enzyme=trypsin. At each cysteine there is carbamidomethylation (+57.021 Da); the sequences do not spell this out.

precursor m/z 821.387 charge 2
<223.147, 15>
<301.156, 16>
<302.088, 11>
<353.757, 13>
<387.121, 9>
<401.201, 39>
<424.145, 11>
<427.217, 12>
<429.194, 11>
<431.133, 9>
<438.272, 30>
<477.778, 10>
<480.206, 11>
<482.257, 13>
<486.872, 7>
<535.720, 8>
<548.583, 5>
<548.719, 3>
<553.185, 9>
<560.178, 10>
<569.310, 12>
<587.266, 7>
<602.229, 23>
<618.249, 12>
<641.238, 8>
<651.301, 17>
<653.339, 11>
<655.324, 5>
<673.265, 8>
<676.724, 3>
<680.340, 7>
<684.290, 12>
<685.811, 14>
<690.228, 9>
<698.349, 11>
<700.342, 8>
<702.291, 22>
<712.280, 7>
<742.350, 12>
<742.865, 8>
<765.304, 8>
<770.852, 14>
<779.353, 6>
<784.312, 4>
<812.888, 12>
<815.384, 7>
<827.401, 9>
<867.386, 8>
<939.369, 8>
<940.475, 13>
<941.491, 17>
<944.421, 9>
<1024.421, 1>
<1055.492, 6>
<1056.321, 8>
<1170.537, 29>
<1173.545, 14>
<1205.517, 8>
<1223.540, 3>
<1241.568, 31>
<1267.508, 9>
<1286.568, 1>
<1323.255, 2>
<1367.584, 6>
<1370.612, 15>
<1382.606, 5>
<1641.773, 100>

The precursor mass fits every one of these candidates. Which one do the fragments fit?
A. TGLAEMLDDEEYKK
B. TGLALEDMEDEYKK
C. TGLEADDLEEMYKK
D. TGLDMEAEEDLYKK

C, that is, TGLEADDLEEMYKK.

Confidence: 99%
Peak assignments: 438.272 [y3], 569.310 [y4], 698.349 [y5], 827.401 [y6], 940.475 [y7], 1055.492 [y8], 1170.537 [y9], 1241.568 [y10], 1370.612 [y11], 685.811 [y11^2+], 742.350 [y12^2+], 770.852 [y13^2+], 401.201 [b4], 587.266 [b6], 702.291 [b7], 815.384 [b8], 944.421 [b9], 1367.584 [b12], 680.340 [y5-H2O], 1223.540 [y10-H2O], 684.290 [b7-H2O], 812.888 [prec-NH3^2+], 1641.773 [prec], 429.194 [internal-LEAD]